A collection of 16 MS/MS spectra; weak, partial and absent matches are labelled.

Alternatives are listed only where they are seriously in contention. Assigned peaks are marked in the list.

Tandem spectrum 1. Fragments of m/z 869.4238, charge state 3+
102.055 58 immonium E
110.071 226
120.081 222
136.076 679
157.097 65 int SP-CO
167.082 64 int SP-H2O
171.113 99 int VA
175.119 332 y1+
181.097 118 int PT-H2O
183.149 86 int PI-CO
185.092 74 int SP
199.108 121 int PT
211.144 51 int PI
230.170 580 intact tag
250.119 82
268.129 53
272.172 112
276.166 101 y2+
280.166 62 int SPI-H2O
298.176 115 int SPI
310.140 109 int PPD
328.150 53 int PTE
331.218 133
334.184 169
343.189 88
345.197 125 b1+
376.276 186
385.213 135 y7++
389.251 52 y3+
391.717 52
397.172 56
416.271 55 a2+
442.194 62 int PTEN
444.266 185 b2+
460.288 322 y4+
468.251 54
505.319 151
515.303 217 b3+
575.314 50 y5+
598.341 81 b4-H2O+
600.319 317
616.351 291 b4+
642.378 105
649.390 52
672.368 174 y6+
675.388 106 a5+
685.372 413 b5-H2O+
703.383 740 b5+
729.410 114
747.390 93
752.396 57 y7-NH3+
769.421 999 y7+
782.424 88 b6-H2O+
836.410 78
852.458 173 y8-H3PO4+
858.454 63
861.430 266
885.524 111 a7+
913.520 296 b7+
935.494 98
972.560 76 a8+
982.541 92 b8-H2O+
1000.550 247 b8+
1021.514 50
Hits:
1) (tmt)-DVATSPISPTENNTT(ph)PPDALTR: fairly high, 90%
2) (tmt)-DVATSPISPTENNT(ph)TPPDALTR: very low, 5%
Organism: Rattus norvegicus; Order not fixed by the main ion series: P6-I7, P9-T15

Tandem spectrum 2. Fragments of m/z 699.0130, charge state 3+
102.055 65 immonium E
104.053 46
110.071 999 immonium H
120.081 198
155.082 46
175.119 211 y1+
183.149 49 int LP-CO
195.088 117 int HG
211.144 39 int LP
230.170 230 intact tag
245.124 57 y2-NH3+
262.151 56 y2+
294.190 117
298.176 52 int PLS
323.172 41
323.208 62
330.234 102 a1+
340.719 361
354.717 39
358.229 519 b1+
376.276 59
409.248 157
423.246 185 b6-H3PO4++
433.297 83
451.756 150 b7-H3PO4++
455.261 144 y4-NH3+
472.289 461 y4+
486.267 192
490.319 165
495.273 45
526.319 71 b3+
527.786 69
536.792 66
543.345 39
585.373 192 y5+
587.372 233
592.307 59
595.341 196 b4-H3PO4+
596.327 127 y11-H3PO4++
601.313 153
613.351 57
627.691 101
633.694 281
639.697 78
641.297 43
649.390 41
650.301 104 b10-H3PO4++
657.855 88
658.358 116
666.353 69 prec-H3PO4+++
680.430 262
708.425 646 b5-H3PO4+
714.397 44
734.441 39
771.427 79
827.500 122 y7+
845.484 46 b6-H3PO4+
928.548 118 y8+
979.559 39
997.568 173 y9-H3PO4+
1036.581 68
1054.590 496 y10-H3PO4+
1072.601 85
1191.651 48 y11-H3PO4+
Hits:
1) (tmt)-QPAS(ph)LHGS(ph)TELLPLSR: medium, 80%
2) (tmt)-QPAS(ph)LHGST(ph)ELLPLSR: very low, 20%
Organism: Rattus norvegicus

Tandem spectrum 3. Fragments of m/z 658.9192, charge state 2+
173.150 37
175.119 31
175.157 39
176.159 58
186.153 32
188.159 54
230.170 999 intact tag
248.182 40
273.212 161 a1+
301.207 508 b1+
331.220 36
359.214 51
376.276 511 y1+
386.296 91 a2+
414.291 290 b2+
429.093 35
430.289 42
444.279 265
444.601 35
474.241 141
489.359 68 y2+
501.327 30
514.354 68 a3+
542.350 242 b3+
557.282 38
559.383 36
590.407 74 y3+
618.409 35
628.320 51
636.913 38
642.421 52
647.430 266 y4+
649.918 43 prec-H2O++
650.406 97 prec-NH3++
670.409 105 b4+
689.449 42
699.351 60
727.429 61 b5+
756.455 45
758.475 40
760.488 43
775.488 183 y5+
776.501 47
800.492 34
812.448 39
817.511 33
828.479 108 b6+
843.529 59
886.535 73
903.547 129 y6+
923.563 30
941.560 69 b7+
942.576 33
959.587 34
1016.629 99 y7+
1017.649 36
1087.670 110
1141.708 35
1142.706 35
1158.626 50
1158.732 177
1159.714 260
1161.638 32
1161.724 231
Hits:
1) (tmt)-AIQQGTIK(tmt): high, 99%
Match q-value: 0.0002; Organism: Rattus norvegicus; Order not fixed by the main ion series: none

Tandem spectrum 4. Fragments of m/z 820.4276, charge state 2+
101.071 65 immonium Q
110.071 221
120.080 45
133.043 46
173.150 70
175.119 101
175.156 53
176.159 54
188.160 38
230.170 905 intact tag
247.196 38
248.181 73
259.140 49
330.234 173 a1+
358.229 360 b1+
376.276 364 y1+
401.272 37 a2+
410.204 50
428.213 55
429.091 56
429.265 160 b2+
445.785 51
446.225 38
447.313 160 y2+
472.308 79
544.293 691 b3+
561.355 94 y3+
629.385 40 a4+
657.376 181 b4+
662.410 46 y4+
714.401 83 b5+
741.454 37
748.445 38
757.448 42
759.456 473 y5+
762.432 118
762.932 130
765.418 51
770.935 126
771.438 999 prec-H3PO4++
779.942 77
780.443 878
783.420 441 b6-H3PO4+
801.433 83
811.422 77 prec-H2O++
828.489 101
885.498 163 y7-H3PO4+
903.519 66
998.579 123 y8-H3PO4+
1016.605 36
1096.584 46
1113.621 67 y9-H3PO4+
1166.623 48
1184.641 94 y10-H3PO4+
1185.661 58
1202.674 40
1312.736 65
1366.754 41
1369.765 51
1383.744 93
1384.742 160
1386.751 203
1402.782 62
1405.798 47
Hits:
1) (tmt)-QADIGS(ph)PTNAK(tmt): high, 99%
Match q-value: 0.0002; Order not fixed by the main ion series: none

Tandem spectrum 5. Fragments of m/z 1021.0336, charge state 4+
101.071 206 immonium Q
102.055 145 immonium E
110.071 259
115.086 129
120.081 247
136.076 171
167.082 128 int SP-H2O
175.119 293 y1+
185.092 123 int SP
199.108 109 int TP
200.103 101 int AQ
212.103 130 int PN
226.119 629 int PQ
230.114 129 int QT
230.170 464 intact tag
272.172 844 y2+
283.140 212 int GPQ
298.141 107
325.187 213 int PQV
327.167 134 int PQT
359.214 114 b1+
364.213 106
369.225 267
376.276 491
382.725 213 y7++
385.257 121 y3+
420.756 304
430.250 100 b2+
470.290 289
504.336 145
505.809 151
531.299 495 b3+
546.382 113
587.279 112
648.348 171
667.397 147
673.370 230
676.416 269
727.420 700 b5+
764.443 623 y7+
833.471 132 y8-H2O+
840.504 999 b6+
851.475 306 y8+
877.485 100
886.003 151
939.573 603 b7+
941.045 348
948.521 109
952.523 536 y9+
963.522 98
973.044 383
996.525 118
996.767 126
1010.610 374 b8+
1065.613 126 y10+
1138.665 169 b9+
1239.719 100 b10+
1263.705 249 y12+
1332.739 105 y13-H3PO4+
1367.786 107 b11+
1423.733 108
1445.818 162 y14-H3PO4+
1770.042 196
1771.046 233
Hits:
1) (tmt)-EATPVLVAQTQSSGPQTSTTPQVLS(ph)PTITSPPNALPR: fairly high, 95%
Organism: Rattus norvegicus; Order not fixed by the main ion series: P4-V5, S12-S25, P26-T27, P31-A34

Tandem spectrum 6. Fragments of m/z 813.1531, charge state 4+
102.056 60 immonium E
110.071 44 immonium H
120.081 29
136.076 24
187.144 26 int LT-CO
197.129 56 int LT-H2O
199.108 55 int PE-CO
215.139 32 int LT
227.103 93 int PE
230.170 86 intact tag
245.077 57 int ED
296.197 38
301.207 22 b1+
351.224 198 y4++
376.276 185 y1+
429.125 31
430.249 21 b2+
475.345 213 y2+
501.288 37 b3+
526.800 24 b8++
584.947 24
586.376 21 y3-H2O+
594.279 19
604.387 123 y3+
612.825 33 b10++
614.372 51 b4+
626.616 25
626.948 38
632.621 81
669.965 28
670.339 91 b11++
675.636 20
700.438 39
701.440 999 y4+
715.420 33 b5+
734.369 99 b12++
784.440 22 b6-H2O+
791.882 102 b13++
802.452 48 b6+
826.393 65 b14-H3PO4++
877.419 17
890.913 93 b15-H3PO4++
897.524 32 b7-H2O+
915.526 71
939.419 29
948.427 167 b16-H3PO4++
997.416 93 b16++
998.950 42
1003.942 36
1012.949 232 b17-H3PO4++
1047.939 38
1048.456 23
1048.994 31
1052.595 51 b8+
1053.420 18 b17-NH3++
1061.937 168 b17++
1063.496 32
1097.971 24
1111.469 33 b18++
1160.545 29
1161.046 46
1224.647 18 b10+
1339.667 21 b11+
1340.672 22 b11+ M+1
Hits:
1) (tmt)-AEALTSLHGDDQDS(ph)EDEVLTIPEVK(tmt): high, 99%
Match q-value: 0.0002; Organism: Rattus norvegicus; Order not fixed by the main ion series: L7-H8, G9-D10, S14-D16, L19-I21

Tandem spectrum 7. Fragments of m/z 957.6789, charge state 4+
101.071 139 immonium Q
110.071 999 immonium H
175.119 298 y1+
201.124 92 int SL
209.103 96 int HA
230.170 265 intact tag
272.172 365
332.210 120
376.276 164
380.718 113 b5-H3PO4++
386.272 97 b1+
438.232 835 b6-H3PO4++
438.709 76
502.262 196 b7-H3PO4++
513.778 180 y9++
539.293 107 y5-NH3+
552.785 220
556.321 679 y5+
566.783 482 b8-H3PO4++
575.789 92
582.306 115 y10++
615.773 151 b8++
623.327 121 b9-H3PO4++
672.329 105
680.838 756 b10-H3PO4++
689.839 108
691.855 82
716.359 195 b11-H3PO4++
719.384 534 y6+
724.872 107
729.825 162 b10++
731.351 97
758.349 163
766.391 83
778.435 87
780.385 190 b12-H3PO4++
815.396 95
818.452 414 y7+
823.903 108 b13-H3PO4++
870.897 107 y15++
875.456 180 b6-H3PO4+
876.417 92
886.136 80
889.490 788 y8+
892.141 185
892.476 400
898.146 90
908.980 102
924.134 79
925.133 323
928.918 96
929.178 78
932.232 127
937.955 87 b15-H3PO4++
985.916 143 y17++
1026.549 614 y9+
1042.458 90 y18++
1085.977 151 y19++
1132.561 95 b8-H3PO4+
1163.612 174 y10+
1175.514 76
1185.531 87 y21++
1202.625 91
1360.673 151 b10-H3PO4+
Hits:
1) (tmt)-RGTFS(ph)DQELDAQSLDDEDDSMHHAVYPAVNR: medium, 70%
2) (tmt)-RGT(ph)FSDQELDAQSLDDEDDSMHHAVYPAVNR: very low, 30%
Organism: Rattus norvegicus

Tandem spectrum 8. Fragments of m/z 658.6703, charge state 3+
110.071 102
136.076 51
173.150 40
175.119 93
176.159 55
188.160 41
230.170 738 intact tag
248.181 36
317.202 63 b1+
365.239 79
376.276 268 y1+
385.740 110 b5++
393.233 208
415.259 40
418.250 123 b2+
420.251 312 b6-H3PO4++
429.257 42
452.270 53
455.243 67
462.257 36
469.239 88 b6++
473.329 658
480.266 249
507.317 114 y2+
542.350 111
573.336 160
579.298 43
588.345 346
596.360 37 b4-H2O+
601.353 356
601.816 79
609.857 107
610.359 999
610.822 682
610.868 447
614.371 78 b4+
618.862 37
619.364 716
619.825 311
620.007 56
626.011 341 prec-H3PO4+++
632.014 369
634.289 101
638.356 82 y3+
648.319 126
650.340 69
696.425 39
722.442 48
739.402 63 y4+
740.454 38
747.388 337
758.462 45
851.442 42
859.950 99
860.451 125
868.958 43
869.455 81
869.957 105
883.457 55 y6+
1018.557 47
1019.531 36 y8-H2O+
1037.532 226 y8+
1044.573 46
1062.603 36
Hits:
1) (tmt)-STPVRS(ph)PGGSTMMK(tmt): high, 99%
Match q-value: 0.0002; Organism: Rattus norvegicus; Order not fixed by the main ion series: P3-V4, P7-G8, G9-S10

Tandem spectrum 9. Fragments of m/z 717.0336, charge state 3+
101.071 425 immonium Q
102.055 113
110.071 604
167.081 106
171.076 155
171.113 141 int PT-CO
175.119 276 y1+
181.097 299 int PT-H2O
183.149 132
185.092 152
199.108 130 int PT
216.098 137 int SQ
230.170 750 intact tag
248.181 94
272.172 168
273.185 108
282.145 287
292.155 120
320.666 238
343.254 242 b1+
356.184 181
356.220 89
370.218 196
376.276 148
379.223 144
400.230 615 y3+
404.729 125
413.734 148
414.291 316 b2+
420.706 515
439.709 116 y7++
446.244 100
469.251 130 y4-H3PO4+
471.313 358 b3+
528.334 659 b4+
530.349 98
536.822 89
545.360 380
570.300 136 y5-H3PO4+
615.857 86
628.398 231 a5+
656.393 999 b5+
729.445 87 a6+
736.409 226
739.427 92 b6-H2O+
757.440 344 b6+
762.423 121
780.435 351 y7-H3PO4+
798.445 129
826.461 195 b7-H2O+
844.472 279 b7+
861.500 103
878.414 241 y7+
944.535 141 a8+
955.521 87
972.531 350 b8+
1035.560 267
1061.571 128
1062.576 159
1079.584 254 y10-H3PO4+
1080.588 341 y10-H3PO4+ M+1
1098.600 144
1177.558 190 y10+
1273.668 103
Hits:
1) (tmt)-LAGGQTSQPTTPLTS(ph)PQR: high, 98%
Order not fixed by the main ion series: P9-T11, P12-S15, P16-Q17

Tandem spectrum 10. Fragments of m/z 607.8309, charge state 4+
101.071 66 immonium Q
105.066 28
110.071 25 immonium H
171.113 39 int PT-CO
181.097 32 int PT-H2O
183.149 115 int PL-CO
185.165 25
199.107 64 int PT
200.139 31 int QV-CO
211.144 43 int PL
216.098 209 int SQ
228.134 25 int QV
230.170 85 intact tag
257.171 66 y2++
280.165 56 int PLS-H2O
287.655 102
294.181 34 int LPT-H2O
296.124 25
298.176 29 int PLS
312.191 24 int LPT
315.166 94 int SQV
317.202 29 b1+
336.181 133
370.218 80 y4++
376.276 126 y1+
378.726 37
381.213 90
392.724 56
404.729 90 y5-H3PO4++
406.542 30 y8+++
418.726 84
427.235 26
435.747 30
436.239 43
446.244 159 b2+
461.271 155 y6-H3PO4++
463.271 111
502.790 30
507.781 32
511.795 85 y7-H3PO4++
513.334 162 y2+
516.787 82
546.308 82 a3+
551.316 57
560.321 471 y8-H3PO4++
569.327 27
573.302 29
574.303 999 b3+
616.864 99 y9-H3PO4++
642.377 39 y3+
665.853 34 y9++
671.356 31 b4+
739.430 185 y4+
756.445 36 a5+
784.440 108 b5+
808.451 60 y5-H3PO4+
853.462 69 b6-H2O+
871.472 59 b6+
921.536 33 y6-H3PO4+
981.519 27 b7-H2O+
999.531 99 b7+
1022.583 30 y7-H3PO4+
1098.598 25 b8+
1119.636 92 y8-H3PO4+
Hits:
1) (tmt)-SEQPLSQVLPTLS(ph)PEHK(tmt): high, 99%
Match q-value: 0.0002; Organism: Rattus norvegicus; Order not fixed by the main ion series: P10-S13

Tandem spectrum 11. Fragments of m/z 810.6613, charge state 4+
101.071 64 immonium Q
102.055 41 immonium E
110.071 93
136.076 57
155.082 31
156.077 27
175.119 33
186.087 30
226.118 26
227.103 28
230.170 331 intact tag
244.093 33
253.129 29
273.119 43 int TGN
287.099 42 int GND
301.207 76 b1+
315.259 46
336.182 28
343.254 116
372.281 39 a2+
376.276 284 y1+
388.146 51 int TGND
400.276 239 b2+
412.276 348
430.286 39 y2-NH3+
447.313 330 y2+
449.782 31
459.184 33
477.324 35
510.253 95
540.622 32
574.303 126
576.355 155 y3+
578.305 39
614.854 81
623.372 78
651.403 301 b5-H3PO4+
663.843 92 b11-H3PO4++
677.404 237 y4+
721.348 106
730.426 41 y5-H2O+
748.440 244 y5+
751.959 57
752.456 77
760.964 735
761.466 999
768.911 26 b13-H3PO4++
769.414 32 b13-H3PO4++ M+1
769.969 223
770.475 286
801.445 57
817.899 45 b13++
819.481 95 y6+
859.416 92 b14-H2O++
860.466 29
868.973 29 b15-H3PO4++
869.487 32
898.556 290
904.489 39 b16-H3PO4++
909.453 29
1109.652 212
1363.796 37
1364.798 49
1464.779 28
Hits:
1) (tmt)-AVPAT(ph)PPRTGS(ph)PLTVATGNDQAATEAK(tmt): fairly high, 85%
2) (tmt)-AVPAT(ph)PPRT(ph)GSPLTVATGNDQAATEAK(tmt): very low, 5%
Order not fixed by the main ion series: P3-L13, T14-Q21

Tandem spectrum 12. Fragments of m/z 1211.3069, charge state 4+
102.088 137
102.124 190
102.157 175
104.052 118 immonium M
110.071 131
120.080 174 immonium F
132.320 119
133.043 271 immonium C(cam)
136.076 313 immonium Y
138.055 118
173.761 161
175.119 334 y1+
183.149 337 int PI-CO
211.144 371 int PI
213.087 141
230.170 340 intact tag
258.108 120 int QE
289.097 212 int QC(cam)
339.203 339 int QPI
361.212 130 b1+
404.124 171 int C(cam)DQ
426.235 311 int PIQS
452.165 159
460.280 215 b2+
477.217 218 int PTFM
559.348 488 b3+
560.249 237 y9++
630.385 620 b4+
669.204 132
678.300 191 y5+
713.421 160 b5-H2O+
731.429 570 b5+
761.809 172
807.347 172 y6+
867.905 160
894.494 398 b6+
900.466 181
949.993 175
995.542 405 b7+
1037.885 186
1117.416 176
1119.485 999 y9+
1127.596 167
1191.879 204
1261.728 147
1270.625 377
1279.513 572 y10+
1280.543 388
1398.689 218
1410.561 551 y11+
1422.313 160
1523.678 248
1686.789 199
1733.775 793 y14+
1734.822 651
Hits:
1) (tmt)-MVVATYTC(cam)DQC(cam)GAETYQPIQSPTFMPLIMC(cam)PSQEC(cam)QTNR: fairly high, 90%
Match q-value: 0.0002; Organism: Rattus norvegicus; Order not fixed by the main ion series: C8-M25, P26-I28, P31-Q33, C35-N38

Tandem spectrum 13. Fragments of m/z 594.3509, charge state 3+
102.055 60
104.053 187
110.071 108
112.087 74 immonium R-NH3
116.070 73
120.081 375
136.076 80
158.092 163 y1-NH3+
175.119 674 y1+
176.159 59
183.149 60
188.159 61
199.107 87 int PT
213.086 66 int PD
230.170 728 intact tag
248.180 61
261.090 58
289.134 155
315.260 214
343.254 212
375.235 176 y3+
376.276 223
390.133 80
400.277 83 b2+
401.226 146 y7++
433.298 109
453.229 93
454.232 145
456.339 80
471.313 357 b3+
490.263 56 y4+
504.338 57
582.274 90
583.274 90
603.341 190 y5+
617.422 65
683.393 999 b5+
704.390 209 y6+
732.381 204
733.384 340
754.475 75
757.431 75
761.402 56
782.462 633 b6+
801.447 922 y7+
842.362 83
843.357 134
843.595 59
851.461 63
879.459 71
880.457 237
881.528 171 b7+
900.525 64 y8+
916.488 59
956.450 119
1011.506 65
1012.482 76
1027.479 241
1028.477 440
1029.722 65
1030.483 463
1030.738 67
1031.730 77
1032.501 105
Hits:
1) (tmt)-VAAPDVVVPTLDTVR: high, 99%
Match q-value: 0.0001; Order not fixed by the main ion series: V1-A2, P4-D5, T13-V14

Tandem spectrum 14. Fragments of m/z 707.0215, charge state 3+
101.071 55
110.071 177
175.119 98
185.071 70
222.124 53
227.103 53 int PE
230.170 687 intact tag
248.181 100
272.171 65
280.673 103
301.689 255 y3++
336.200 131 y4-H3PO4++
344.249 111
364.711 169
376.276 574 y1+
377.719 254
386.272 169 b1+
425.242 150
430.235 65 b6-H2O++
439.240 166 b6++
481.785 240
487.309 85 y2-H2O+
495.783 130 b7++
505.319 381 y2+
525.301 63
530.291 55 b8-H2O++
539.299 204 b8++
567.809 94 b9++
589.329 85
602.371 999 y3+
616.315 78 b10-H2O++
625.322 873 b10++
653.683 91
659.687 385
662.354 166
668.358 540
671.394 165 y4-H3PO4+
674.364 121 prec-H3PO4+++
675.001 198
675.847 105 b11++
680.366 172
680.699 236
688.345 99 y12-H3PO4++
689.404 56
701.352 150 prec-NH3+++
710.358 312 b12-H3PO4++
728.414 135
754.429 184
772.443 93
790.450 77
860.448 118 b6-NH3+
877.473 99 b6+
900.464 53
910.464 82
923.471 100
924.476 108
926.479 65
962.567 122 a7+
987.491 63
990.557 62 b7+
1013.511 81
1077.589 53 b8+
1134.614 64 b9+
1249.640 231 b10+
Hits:
1) (tmt)-RPYGSSLSGDTS(ph)PEK(tmt): high, 98%
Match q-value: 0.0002; Order not fixed by the main ion series: P2-S6

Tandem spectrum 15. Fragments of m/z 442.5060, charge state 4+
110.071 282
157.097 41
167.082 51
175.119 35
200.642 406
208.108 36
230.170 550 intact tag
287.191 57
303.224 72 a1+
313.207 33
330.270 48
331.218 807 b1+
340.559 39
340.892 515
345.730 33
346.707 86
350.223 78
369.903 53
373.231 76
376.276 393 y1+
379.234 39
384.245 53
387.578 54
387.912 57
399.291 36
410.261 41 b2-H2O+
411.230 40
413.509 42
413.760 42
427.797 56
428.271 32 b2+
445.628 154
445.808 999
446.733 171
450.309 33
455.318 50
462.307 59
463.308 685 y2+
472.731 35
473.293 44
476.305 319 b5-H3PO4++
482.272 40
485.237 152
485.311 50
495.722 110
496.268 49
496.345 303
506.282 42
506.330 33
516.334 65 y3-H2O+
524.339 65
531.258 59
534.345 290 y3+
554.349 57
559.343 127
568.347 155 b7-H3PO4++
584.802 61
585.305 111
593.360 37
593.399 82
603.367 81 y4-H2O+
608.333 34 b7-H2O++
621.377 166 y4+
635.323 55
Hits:
1) (tmt)-TPPK(tmt)S(ph)PSASK(tmt): fairly high, 95%
Order not fixed by the main ion series: P3-P6

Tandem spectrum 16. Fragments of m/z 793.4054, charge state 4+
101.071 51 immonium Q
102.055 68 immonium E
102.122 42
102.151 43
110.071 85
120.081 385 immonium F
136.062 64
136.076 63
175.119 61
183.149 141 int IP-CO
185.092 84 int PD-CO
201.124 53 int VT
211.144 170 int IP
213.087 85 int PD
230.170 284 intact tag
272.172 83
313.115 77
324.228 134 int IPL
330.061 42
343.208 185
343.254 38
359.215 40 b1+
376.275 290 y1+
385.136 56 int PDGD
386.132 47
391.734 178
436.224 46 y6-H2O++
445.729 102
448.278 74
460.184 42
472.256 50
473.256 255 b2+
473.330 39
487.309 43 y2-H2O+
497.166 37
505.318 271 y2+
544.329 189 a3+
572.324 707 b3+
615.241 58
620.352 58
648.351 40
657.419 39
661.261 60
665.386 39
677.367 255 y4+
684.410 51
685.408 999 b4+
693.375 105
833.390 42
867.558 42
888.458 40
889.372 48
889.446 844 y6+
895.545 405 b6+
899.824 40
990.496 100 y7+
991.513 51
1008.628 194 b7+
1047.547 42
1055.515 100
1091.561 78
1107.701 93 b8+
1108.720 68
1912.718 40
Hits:
1) (tmt)-ENVIPLLVTS(ph)NSDQFLTTPDGDEK(tmt): very low, 35%
2) (tmt)-ENVIPLLVTSNS(ph)DQFLTTPDGDEK(tmt): very low, 30%
3) (tmt)-ENVIPLLVT(ph)SNSDQFLTTPDGDEK(tmt): very low, 15%
4) (tmt)-ENVIPLLVTSNSDQFLT(ph)TPDGDEK(tmt): very low, 10%

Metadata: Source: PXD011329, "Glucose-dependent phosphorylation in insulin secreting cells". The sample was taken from Rattus norvegicus. The proteins had been digested by trypsin. MS instrument: LTQ Orbitrap Elite.